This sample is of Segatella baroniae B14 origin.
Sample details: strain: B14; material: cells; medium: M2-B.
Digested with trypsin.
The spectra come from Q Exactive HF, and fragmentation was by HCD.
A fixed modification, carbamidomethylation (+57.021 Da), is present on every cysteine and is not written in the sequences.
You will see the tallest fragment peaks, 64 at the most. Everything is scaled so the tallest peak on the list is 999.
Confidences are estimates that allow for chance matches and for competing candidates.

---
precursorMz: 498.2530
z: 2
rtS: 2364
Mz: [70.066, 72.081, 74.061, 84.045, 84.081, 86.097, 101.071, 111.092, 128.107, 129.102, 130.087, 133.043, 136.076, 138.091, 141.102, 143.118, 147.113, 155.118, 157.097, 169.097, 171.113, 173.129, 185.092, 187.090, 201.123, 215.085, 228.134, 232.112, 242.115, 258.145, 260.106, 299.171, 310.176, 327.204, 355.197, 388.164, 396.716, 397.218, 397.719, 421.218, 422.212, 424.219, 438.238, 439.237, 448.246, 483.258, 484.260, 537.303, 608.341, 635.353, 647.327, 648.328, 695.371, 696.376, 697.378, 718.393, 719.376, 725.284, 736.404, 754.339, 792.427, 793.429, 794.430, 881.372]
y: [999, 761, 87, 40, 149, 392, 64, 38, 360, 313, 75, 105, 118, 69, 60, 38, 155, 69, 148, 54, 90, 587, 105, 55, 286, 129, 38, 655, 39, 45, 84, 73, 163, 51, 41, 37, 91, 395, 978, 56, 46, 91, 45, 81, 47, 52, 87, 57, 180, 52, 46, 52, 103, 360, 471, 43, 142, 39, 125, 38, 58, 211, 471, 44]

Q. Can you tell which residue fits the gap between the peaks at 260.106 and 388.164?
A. A residue mass of 128.059, that of glutamine (Q), matches the observed gap of 128.058.

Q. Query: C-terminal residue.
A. Lysine (K)

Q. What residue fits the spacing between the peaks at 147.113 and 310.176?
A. The residue matching the gap of 163.063 is tyrosine (Y), residue mass 163.063.

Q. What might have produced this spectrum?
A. CVQALNYK - very strong

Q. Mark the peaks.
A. {"147.113": "y1", "310.176": "y2", "424.219": "y3", "537.303": "y4", "608.341": "y5", "736.404": "y6", "260.106": "b2", "388.164": "b3", "129.102": "y1-H2O", "130.087": "y1-NH3", "719.376": "y6-NH3", "133.043": "a1", "232.112": "a2", "299.171": "internal VQA", "72.081": "V immonium", "84.045": "Q-NH3 immonium", "84.081": "K-NH3 immonium", "86.097": "L/I immonium", "101.071": "Q immonium", "136.076": "Y immonium"}

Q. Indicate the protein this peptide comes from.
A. Carboxy-processing protease (PBR_0012, D8DXI2), residues 345 to 352.

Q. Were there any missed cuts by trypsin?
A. None.

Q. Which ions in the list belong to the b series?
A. b2 and b3.